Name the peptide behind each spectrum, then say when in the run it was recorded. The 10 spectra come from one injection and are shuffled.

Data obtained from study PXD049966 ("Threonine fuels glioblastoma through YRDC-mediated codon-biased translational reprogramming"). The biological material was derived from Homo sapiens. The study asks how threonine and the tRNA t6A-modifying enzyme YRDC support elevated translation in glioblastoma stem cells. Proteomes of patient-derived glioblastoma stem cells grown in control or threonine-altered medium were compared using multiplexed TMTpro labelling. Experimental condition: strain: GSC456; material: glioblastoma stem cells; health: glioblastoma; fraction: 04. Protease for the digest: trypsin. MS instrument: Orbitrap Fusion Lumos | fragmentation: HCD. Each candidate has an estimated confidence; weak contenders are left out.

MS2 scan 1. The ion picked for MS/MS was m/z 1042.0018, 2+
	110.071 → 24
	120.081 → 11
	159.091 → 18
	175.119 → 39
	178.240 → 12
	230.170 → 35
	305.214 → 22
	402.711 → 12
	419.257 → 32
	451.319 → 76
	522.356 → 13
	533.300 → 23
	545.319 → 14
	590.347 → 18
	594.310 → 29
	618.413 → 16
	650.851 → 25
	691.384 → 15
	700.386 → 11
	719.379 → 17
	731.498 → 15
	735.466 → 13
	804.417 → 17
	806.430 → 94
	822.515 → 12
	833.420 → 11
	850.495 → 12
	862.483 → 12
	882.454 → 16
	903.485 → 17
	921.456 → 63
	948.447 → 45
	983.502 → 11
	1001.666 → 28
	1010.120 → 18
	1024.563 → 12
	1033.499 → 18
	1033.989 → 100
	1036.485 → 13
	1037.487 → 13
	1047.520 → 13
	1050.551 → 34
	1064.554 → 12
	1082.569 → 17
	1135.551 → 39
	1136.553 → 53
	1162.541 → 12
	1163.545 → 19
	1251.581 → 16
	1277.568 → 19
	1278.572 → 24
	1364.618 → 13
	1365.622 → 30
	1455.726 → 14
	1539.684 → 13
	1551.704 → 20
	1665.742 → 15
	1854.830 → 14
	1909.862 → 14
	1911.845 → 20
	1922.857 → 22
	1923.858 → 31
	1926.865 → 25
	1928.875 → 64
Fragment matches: {"175.119": "y1 +R", "545.319": "y4 +WLA", "806.430": "y6 +FN", "921.456": "y7 +D", "1036.485": "y8 +D", "1135.551": "y9 +V", "1364.618": "y11 +ND", "419.257": "b1 +[TMTpro]-N", "533.300": "b2 +N", "719.379": "b3 +W", "833.420": "b4 +N", "948.447": "b5 +D", "1047.520": "b6 +V", "1162.541": "b7 +D", "1277.568": "b8 +D", "691.384": "a3", "120.081": "immonium F", "159.091": "immonium W", "305.214": "intact tag", "1037.487": "y8 iso1", "1136.553": "y9 iso1", "1278.572": "b8 iso1"}
ID: [TMTpro]-NNWNDVDDFNWLAR
Estimated probability: 0.99
RT: 117.1 min

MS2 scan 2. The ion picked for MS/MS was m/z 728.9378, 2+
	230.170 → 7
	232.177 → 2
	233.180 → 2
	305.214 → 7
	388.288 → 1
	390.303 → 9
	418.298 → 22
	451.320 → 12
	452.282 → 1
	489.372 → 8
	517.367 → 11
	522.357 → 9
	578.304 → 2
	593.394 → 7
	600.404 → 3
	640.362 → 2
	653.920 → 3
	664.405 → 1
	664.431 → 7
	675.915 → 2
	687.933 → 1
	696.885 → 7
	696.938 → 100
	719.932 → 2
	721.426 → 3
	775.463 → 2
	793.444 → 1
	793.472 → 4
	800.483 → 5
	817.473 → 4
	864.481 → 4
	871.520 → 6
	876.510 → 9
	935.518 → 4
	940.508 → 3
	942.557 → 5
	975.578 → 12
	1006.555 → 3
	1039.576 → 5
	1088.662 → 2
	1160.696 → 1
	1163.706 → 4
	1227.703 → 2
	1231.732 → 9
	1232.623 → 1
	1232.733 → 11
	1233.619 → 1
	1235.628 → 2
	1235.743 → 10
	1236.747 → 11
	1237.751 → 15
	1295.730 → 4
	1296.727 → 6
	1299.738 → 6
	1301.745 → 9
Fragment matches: {"451.320": "y1 +K[TMTpro]", "522.357": "y2 +A", "593.394": "y3 +A", "664.431": "y4 +A", "793.472": "y5 +E", "940.508": "y6 +M[Oxidation]", "1039.576": "y7 +V", "418.298": "b1 +[TMTpro]-I", "517.367": "b2 +V", "664.405": "b3 +M[Oxidation]", "793.444": "b4 +E", "864.481": "b5 +A", "935.518": "b6 +A", "1006.555": "b7 +A", "775.463": "y5-H2O", "876.510": "y6-CH4SO", "975.578": "y7-CH4SO", "600.404": "b3-CH4SO", "800.483": "b5-CH4SO", "871.520": "b6-CH4SO", "942.557": "b7-CH4SO", "390.303": "a1", "489.372": "a2", "696.938": "parent-CH4SO++", "719.932": "parent-H2O++", "305.214": "intact tag"}
ID: [TMTpro]-IVM[Oxidation]EAAAK[TMTpro]
Estimated probability: 0.99
RT: 60.1 min

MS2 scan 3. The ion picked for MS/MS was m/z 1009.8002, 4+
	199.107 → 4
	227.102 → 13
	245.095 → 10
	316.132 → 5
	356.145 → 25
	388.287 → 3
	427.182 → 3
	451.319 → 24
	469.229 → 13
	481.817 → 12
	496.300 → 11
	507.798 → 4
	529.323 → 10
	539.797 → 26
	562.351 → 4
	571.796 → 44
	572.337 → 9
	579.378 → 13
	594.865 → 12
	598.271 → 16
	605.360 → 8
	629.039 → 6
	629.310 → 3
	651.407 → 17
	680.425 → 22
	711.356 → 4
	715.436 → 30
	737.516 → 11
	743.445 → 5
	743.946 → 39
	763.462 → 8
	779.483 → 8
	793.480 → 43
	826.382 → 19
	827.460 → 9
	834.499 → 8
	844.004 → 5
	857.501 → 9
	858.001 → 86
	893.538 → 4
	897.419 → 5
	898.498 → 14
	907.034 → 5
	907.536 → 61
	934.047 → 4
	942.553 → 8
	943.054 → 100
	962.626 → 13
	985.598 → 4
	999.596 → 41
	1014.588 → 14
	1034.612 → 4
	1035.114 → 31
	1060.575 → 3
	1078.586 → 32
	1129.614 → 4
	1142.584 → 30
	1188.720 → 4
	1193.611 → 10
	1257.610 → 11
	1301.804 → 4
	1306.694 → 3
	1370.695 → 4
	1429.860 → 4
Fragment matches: {"451.319": "y1 +K[TMTpro]", "579.378": "y2 +Q", "680.425": "y3 +T", "827.460": "y4 +M[Oxidation]", "898.498": "y5 +A", "1142.584": "y7 +PM[Oxidation]", "571.796": "y7++", "1257.610": "y8 +D", "629.310": "y8++", "1370.695": "y9 +L", "737.516": "b1 +[TMTpro]-K[TMTpro]", "962.626": "b4 +GPA", "481.817": "b4++", "1188.720": "b6 +PE", "594.865": "b6++", "1301.804": "b7 +L", "651.407": "b7++", "1429.860": "b8 +Q", "715.436": "b8++", "743.946": "b9++ +G", "793.480": "b10++ +V", "858.001": "b11++ +E", "907.536": "b12++ +V", "943.054": "b13++ +A", "999.596": "b14++ +L", "1035.114": "b15++ +A", "562.351": "y2-NH3", "763.462": "y4-CH4SO", "834.499": "y5-CH4SO", "1078.586": "y7-CH4SO", "539.797": "y7-CH4SO++", "1193.611": "y8-CH4SO", "1306.694": "y9-CH4SO", "934.047": "b13-H2O++", "199.107": "int. PE-CO", "227.102": "int. PE", "245.095": "int. PM[Oxidation]", "316.132": "int. PM[Oxidation]A", "356.145": "int. PEE", "427.182": "int. APEE", "469.229": "int. PEEL", "598.271": "int. PEELE", "711.356": "int. PEELEL"}
ID: [TMTpro]-K[TMTpro]GPAPELQGVEVALAPEELELDPM[Oxidation]AM[Oxidation]TQK[TMTpro]
Estimated probability: 0.99
RT: 116.8 min

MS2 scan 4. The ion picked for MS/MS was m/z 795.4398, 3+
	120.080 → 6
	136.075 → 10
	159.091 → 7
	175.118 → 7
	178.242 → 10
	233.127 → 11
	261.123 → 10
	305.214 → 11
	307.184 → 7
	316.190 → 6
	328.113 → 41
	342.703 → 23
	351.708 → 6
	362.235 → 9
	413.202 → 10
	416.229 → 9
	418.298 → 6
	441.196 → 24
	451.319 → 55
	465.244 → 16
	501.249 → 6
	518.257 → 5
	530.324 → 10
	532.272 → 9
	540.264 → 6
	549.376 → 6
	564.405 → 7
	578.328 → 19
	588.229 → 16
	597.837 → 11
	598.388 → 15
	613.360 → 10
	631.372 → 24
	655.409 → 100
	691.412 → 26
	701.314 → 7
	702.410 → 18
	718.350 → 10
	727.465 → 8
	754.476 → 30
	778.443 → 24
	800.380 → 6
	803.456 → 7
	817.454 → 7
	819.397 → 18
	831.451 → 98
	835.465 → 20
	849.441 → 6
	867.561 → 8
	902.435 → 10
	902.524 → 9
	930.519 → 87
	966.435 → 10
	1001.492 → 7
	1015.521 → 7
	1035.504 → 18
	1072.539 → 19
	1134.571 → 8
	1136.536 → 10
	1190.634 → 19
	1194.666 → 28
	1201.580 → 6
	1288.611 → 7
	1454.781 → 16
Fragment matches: {"451.319": "y1 +K[TMTpro]", "598.388": "y2 +F", "655.409": "y3 +G", "754.476": "y4 +V", "867.561": "y5 +L", "1194.666": "y8 +PDD", "597.837": "y8++", "1454.781": "y10 +PY", "362.235": "b1 +[TMTpro]-G", "530.324": "b3 +PA", "631.372": "b4 +T", "702.410": "b5 +A", "831.451": "b6 +E", "930.519": "b7 +V", "1190.634": "b9 +PY", "613.360": "b4-H2O", "803.456": "a6", "902.524": "a7", "233.127": "int. PY-CO", "261.123": "int. PY", "328.113": "int. PDD", "441.196": "int. PDDL", "540.264": "int. PDDLV", "588.229": "int. PYPDD", "701.314": "int. PYPDDL", "120.080": "immonium F", "136.075": "immonium Y", "305.214": "intact tag"}
ID: [TMTpro]-GPATAEVPYPDDLVGFK[TMTpro]
Estimated probability: 0.99
RT: 111.1 min

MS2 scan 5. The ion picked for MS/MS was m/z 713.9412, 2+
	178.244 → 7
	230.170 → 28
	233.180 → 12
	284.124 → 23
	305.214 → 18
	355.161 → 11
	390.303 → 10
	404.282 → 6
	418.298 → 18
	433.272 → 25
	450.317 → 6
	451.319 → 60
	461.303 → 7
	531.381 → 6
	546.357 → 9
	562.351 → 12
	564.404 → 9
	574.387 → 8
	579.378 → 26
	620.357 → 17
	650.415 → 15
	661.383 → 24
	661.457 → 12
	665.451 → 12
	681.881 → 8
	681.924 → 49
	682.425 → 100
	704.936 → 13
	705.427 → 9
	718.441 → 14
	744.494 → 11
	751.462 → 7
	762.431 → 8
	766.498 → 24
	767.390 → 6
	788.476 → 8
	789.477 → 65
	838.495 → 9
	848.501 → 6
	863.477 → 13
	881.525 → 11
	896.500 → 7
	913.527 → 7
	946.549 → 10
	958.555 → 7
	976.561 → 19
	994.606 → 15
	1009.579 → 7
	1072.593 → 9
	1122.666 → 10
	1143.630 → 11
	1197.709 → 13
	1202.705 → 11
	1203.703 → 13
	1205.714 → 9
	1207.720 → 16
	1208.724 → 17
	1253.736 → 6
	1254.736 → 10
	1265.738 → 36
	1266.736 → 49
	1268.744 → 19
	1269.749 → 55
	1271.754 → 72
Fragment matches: {"451.319": "y1 +K[TMTpro]", "564.404": "y2 +L", "665.451": "y3 +T", "766.498": "y4 +T", "881.525": "y5 +D", "994.606": "y6 +L", "433.272": "b1 +[TMTpro]-Q", "546.357": "b2 +L", "661.383": "b3 +D", "762.431": "b4 +T", "863.477": "b5 +T", "976.561": "b6 +L", "958.555": "b6-H2O", "704.936": "parent-H2O++", "705.427": "parent-NH3++", "305.214": "intact tag"}
ID: [TMTpro]-QLDTTLK[TMTpro]
Estimated probability: 0.99
Likely co-fragmented peptide: [TMTpro]-VGLSGAPADAC[Carbamidomethyl]STAQK[TMTpro]/3 at m/z 714.39, with b2 461.303, b3 574.387, y2 579.378, y3 650.415, b5 718.441, y4 751.462, b6 789.477, y5 838.495, b9 1072.593, b10 1143.630
RT: 66.4 min

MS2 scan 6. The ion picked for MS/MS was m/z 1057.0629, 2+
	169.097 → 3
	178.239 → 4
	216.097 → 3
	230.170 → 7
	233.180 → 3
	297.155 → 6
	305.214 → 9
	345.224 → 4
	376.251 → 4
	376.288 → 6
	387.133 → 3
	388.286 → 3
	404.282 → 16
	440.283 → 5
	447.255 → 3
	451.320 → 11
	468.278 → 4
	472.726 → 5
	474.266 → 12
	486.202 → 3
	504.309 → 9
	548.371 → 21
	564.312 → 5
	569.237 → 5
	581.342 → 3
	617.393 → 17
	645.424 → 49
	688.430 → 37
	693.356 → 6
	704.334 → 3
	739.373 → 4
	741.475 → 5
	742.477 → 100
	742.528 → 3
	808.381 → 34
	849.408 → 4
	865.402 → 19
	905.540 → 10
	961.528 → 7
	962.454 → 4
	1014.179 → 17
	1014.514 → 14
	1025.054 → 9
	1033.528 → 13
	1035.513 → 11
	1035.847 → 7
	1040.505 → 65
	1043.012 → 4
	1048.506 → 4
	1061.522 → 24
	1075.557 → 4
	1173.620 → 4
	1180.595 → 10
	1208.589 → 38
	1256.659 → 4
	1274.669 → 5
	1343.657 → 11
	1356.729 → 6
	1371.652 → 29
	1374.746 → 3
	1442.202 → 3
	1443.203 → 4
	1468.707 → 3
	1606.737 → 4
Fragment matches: {"451.320": "y1 +K[TMTpro]", "548.371": "y2 +P", "645.424": "y3 +P", "742.477": "y4 +P", "905.540": "y5 +Y", "404.282": "b1 +[TMTpro]-V", "564.312": "b2 +C[Carbamidomethyl]", "693.356": "b3 +E", "808.381": "b4 +D", "865.402": "b5 +G", "962.454": "b6 +P", "1061.522": "b7 +V", "1208.589": "b8 +F", "1371.652": "b9 +Y", "1468.707": "b10 +P", "376.288": "a1", "1033.528": "a7", "1180.595": "a8", "1343.657": "a9", "305.214": "intact tag"}
ID: [TMTpro]-VC[Carbamidomethyl]EDGPVFYPPPK[TMTpro]
Estimated probability: 0.99
RT: 90.6 min

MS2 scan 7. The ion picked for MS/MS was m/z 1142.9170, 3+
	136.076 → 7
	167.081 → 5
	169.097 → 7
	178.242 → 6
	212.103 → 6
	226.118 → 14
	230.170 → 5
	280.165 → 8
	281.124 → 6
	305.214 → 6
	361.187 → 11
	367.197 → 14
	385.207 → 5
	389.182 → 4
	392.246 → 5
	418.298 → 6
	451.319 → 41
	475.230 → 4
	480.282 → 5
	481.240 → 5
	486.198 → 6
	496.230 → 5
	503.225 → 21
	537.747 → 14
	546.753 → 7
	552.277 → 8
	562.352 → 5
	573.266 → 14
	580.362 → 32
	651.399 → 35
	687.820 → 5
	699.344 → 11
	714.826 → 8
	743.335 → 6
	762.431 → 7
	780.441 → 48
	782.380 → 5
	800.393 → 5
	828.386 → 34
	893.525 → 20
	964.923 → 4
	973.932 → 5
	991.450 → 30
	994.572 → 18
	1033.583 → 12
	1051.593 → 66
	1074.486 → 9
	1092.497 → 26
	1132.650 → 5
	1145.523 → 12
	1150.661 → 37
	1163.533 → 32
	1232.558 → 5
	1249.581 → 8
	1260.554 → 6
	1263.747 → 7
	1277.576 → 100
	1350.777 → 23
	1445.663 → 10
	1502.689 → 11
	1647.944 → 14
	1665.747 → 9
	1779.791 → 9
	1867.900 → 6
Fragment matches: {"451.319": "y1 +K[TMTpro]", "580.362": "y2 +E", "651.399": "y3 +A", "780.441": "y4 +E", "893.525": "y5 +L", "994.572": "y6 +T", "1051.593": "y7 +G", "1150.661": "y8 +V", "1263.747": "y9 +I", "1350.777": "y10 +S", "1647.944": "y13 +PSI", "392.246": "b1 +[TMTpro]-S", "552.277": "b2 +C[Carbamidomethyl]", "699.344": "b3 +F", "828.386": "b4 +E", "991.450": "b5 +Y", "1092.497": "b6 +T", "1163.533": "b7 +A", "1277.576": "b8 +N", "1445.663": "b10 +PA", "1502.689": "b11 +G", "1665.747": "b12 +Y", "1779.791": "b13 +N", "562.352": "y2-H2O", "762.431": "y4-H2O", "1033.583": "y7-H2O", "1132.650": "y8-H2O", "1074.486": "b6-H2O", "1145.523": "b7-H2O", "1260.554": "b8-NH3", "800.393": "a4", "1249.581": "a8", "169.097": "int. PA", "212.103": "int. NP", "226.118": "int. PAG", "385.207": "int. PSIS", "389.182": "int. PAGY", "503.225": "int. PAGYN", "136.076": "immonium Y", "305.214": "intact tag"}
ID: [TMTpro]-SC[Carbamidomethyl]FEYTANPAGYNPSISIVGTLEAEK[TMTpro]
Estimated probability: 0.99
RT: 126.4 min

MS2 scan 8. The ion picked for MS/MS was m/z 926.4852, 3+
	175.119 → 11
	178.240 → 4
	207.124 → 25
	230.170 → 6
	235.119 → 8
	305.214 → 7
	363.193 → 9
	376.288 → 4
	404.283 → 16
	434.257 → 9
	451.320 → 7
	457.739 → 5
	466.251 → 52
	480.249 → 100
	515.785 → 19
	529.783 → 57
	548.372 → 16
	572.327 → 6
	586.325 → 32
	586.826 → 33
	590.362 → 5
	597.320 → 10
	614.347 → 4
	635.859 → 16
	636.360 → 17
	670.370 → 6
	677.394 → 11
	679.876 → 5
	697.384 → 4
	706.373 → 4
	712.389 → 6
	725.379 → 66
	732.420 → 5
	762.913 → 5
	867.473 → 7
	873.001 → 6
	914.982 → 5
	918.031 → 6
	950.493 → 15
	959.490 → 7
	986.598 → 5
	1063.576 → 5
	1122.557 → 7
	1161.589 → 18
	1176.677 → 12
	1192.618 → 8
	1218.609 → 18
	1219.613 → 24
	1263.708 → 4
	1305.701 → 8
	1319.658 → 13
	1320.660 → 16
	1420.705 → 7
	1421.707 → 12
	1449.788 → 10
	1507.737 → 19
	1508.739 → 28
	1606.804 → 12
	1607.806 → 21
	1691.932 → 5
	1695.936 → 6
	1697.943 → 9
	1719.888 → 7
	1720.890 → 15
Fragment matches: {"175.119": "y1 +R", "706.373": "y6", "950.493": "y8 +PF", "1161.589": "y10 +PN", "1218.609": "y11 +G", "1319.658": "y12 +T", "1420.705": "y13 +T", "1507.737": "y14 +S", "1606.804": "y15 +V", "1719.888": "y16 +I", "434.257": "b1 +[TMTpro]-E", "597.320": "b2 +Y", "725.379": "b3 +Q", "959.490": "b5 +PH", "480.249": "b5++", "529.783": "b6++ +V", "586.325": "b7++ +I", "635.859": "b8++ +V", "670.370": "b9-H2O++", "697.384": "a3", "207.124": "int. PH-CO", "235.119": "int. PH", "305.214": "intact tag", "586.826": "b7++ iso1", "636.360": "b8++ iso1", "1219.613": "y11 iso1", "1320.660": "y12 iso1", "1508.739": "y14 iso1", "1607.806": "y15 iso1"}
ID: [TMTpro]-EYQPHVIVSTTGPNPFTTLTDR
Estimated probability: 0.99
RT: 97.8 min

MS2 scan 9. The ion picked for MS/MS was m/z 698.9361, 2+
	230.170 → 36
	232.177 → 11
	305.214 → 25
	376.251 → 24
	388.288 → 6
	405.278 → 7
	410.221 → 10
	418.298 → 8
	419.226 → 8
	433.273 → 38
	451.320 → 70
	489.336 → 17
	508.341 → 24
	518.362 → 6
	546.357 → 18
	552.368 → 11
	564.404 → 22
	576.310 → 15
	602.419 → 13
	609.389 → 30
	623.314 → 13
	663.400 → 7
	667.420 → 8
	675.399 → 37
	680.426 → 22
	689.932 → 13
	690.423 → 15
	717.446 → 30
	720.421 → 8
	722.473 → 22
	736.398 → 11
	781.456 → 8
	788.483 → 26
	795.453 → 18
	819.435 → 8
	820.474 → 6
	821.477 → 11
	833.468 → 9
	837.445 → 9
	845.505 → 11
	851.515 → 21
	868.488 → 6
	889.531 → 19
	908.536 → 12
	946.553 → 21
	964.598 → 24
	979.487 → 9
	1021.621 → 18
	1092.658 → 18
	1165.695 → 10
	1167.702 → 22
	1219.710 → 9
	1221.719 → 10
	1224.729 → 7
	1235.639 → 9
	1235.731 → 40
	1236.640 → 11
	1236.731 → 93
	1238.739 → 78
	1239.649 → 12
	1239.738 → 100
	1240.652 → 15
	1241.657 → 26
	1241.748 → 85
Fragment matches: {"451.320": "y1 +K[TMTpro]", "508.341": "y2 +G", "609.389": "y3 +T", "722.473": "y4 +L", "851.515": "y5 +E", "964.598": "y6 +I", "433.273": "b1 +[TMTpro]-Q", "546.357": "b2 +I", "675.399": "b3 +E", "788.483": "b4 +L", "889.531": "b5 +T", "946.553": "b6 +G", "405.278": "a1", "518.362": "a2", "689.932": "parent-H2O++", "690.423": "parent-NH3++", "305.214": "intact tag"}
ID: [TMTpro]-QIELTGK[TMTpro]
Estimated probability: 0.95
Competing matches: [TMTpro]-QLEITGK[TMTpro] [0.05]
Leucine and isoleucine cannot be told apart here.
RT: 66.8 min

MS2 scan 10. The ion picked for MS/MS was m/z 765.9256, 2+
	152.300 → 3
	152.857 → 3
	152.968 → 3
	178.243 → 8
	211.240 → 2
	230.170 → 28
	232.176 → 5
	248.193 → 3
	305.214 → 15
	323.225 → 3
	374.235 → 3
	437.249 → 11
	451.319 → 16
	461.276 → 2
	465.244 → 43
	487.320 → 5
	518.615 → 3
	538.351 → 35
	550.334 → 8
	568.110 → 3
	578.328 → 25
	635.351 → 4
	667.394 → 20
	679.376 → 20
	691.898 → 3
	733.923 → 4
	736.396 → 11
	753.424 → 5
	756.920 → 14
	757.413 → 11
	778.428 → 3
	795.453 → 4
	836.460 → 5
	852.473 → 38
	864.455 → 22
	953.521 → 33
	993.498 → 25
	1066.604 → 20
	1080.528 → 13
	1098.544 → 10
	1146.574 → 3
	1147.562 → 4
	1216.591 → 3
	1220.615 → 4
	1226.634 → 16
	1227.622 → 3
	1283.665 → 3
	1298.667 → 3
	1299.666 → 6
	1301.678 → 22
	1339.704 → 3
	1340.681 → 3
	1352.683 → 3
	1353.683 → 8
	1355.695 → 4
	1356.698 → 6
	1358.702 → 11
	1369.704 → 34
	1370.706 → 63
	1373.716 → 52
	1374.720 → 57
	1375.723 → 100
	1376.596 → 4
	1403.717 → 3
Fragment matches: {"451.319": "y1 +K[TMTpro]", "538.351": "y2 +S", "667.394": "y3 +E", "795.453": "y4 +Q", "852.473": "y5 +G", "953.521": "y6 +T", "1066.604": "y7 +I", "465.244": "b1 +[TMTpro]-C[Carbamidomethyl]", "578.328": "b2 +I", "679.376": "b3 +T", "736.396": "b4 +G", "864.455": "b5 +Q", "993.498": "b6 +E", "1080.528": "b7 +S", "778.428": "y4-NH3", "437.249": "a1", "550.334": "a2", "836.460": "a5", "756.920": "parent-H2O++", "757.413": "parent-NH3++", "305.214": "intact tag"}
ID: [TMTpro]-C[Carbamidomethyl]ITGQESK[TMTpro]
Estimated probability: 0.99
RT: 46.3 min